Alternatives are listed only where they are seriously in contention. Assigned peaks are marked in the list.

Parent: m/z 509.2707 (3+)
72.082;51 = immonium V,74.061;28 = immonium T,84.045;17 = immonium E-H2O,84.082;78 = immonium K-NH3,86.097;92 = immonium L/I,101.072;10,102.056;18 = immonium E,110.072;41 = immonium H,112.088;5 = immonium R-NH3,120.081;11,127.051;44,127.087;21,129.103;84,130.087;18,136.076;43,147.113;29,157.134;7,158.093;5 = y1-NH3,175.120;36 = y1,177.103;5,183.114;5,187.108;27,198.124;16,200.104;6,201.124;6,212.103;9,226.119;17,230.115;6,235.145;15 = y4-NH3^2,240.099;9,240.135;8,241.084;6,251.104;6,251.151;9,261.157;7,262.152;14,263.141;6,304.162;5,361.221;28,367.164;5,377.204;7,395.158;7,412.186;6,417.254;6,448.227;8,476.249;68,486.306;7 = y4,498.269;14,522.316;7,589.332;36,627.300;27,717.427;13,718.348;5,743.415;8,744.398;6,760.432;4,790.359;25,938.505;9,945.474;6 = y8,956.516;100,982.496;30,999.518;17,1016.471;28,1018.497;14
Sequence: KMLAHC(+57.02)EAVTPIR
Posterior probability: 90%
Monoisotopic mass: 1524.7905 Da
Matched intensity: 30%
Bonds covered: 3 of 12
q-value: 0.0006

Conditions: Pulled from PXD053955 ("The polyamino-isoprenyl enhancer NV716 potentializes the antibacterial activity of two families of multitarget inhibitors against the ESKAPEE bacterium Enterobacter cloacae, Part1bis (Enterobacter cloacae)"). The material is from Enterobacter cloacae. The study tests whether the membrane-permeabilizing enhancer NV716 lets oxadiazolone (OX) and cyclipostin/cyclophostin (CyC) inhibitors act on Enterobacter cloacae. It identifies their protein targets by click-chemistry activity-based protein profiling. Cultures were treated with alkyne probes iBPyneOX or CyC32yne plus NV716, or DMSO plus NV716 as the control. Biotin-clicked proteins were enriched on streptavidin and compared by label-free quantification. Sample conditions: strain: ATCC 23355; material: cell lysate; extract: streptavidin enrichment of click-labelled proteins. Protease for the digest: trypsin. Data were collected on Q Exactive Plus. Processing: isotope clusters collapsed and converted to charge 1; other peaks left as measured.